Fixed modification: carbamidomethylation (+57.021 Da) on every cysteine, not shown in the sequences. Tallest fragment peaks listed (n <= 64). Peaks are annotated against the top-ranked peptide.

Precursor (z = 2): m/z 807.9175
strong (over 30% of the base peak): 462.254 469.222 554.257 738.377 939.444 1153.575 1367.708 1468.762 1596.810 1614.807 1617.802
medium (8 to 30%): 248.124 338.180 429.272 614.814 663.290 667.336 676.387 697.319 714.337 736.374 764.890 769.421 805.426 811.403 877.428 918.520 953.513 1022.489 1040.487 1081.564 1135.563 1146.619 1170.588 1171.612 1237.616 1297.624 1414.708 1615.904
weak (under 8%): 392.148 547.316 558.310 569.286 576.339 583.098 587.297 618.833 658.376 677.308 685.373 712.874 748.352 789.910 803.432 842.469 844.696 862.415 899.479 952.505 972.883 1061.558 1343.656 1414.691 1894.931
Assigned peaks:
248.12 y2
462.25 y3
676.39 y5
805.43 y6
918.52 y7
1146.62 y9
338.18 b3
469.22 b4
697.32 b6
939.44 b8
1040.49 b9
1153.58 b10
1367.71 b11
1468.76 b12
558.31 y4-NH3
658.38 y5-H2O
1022.49 b9-H2O
1135.56 b10-H2O
429.27 int(TLK[+86.0368])
Candidate peptides:
#1 HSLMPMLETLK[+86.0368]TQ (fairly confident)
Modifications: hydroxyisobutyrylation on K11
Chemical formula: C70H119N17O22S2
Error: +2.9 ppm
Bond coverage: 9 of 12
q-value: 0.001
Termini: one end was not made by the enzyme

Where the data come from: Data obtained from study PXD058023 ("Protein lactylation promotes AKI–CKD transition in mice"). Biological source: Mus musculus. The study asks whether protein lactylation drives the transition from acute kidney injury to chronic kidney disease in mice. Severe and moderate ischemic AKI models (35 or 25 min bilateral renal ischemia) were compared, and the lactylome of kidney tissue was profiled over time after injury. Conditions of this sample: material: kidney. Cleaved with trypsin. The mass spectrometer was timsTOF Pro. Fragments with a clear isotope pattern were recalculated as singly charged ions.